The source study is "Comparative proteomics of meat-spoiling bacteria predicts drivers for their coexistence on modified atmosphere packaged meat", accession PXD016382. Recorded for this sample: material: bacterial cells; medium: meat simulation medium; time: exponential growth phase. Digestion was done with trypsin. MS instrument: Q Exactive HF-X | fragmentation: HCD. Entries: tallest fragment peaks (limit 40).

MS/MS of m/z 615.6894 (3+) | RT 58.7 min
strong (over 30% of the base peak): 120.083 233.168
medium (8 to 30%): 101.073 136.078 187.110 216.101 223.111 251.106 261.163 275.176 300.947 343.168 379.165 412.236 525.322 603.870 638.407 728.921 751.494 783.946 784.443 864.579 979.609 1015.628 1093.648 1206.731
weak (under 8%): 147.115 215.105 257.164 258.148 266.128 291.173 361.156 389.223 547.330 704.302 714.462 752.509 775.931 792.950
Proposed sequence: FIQSYINDLLILHQK [high]
Modifications: none
Precursor mass error: +14.5 ppm
Intensity explained: 87%
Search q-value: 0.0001
From protein: histidine kinase (CKN69_08245, A0A2R7ZZ88)
Organism: Carnobacterium divergens
Identified fragments: immonium Q 101.073 | immonium F 120.083 | immonium Y 136.078 | y1 147.115 | QS internal 216.101 | SY-28 internal 223.111 | a2 233.168 | SY internal 251.106 | y2-18 257.164 | y2-17 258.148 | b2 261.163 | HQ internal 266.128 | y2 275.176 | IND internal 343.168 | QSY-18 internal 361.156 | QSY internal 379.165 | b3 389.223 | y3 412.236 | y4 525.322 | y9^2 547.330 | y10^2 603.870 | y5 638.407 | y12^2 728.921 | y6 751.494 | y13-18^2 783.946 | y13-17^2 784.443 | y13^2 792.950 | y7 864.579 | y8 979.609 | y9 1093.648 | y10 1206.731